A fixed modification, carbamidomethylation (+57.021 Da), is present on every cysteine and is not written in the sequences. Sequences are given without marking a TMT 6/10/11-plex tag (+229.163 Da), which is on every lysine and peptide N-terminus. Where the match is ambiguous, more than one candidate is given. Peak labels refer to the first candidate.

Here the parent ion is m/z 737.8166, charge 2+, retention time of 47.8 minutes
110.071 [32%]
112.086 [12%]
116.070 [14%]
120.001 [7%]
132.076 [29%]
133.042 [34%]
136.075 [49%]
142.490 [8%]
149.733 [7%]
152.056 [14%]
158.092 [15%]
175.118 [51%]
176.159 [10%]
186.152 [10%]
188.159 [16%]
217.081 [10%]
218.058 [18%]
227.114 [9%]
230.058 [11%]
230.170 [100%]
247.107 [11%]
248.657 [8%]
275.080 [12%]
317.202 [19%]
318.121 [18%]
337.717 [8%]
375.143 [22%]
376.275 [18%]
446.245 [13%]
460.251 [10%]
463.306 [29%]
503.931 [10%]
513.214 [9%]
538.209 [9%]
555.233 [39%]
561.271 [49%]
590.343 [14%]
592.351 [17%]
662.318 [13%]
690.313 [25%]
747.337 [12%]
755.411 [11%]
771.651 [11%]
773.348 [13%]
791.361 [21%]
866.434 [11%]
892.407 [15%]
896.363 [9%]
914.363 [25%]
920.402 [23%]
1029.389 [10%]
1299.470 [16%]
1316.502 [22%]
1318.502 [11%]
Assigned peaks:
  230.170 tag ion
  175.118 y1
  136.075 Imm-Y
  561.271 b3
  555.233 y4
  133.042 Imm-C(cam)
  914.363 y7
  690.313 b4
  920.402 b6
  375.143 y3-NH3
  791.361 b5
  317.202 b1
  218.058 internal-GC
  318.121 y2-NH3
  892.407 a6
  158.092 y1-NH3
  662.318 a4
  773.348 b5-H2O
  446.245 b2
  112.086 Imm-R-NH3
  1029.389 y8
  538.209 y4-NH3
  896.363 y7-H2O
Sequences that fit:
* SEDETEYGCR | 0.99
Modified residues: only the fixed ones
Molecular formula: C56[13C]4H92N15[15N]O25S
Theoretical neutral mass: 1473.6245 Da
Share of listed intensity explained: 59%
Cleavages seen: 7 of 9
From protein: Ceramide transfer protein (CERT1, Q9Y5P4)

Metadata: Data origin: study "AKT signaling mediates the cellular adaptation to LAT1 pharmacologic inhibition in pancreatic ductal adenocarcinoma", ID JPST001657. The sample material stems from Homo sapiens. Experimental condition: strain: MIA PaCa-2; material: cells. Proteolysis: trypsin. The instrument was Q Exactive.